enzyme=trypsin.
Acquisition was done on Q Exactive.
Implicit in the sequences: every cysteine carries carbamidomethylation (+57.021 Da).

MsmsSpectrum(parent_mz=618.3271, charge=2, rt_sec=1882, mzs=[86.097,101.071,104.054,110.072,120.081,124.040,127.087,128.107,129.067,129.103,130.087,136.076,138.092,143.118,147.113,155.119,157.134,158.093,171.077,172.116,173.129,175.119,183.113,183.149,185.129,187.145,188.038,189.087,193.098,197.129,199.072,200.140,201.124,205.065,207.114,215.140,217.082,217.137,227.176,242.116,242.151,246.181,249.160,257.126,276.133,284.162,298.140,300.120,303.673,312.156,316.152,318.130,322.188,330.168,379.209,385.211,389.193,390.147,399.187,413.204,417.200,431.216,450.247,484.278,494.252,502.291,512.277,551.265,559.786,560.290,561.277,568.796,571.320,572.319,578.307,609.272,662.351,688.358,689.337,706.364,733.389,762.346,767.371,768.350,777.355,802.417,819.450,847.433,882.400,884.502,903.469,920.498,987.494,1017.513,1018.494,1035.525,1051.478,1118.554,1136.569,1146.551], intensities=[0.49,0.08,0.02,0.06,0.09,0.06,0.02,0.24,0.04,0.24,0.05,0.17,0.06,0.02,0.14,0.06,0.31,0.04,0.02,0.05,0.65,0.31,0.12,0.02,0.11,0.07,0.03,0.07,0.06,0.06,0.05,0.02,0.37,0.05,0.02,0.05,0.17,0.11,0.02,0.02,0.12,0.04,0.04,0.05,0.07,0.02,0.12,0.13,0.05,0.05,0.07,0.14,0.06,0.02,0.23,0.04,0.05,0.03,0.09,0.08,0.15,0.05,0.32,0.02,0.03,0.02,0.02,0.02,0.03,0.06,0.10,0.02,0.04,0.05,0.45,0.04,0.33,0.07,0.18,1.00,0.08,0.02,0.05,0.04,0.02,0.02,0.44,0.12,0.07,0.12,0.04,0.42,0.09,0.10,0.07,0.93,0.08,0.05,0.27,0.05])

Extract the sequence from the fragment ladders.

In neutral form, the 2+ precursor at m/z 618.3271 has a mass of 1234.640 Da.

y series, read from the C-terminus, starting from water plus a proton (19.018):
y1 175.119: +156.101 = R
y2 322.188: +147.069 = F
y3 379.209: +57.021 = G
y4 450.247: +71.038 = A
y5 578.307: +128.060 = Q
y6 706.364: +128.057 = Q
y7 819.450: +113.086 = L/I
y8 920.498: +101.048 = T
y9 1035.525: +115.027 = D
y10 1136.569: +101.044 = T
From the last y ion to the intact peptide (MH+): 99.08 = V

b ladder, read from the N-terminal end, beginning with a proton (1.007):
b2 201.124: +200.117 = a gap that may be L/I + S, or T + V (this step gives no order)
b3 316.152: +115.028 = D
b4 417.200: +101.048 = T

The sequence assigned to this spectrum is VTDTLQQAGFR, and its computed mass is 1234.631 Da. The ladders do not distinguish L from I.

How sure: secure, 99%
Assigned peaks: 175.12 = y1; 322.19 = y2; 379.21 = y3; 450.25 = y4; 578.31 = y5; 706.36 = y6; 819.45 = y7; 920.50 = y8; 1035.53 = y9; 1136.57 = y10; 568.80 = y10²⁺; 201.12 = b2; 316.15 = b3; 417.20 = b4; 158.09 = y1-NH3; 561.28 = y5-NH3; 689.34 = y6-NH3; 802.42 = y7-NH3; 903.47 = y8-NH3; 1017.51 = y9-H2O; 1018.49 = y9-NH3; 1118.55 = y10-H2O; 559.79 = y10-H2O²⁺; 183.11 = b2-H2O; 298.14 = b3-H2O; 399.19 = b4-H2O; 512.28 = b5-H2O; 173.13 = a2; 129.07 = int AG; 187.15 = int TL-CO; 189.09 = int TD-CO; 197.13 = int TL-H2O; 199.07 = int TD-H2O; 215.14 = int TL; 217.08 = int TD; 257.13 = int QQ; 276.13 = int AGF; 300.12 = int TDT-H2O; 312.16 = int DTL-H2O; 318.13 = int TDT; 330.17 = int DTL; 431.22 = int TDTL; 86.10 = imm(L/I); 101.07 = imm(Q); 120.08 = imm(F)
Looks chimeric with: ALGM[Oxidation]NAPDGFVK/2 at m/z 618.31, with 147.11 = y1; 185.13 = b2; 242.15 = b3; 246.18 = y2; 662.35 = y6; 733.39 = y7; 847.43 = y8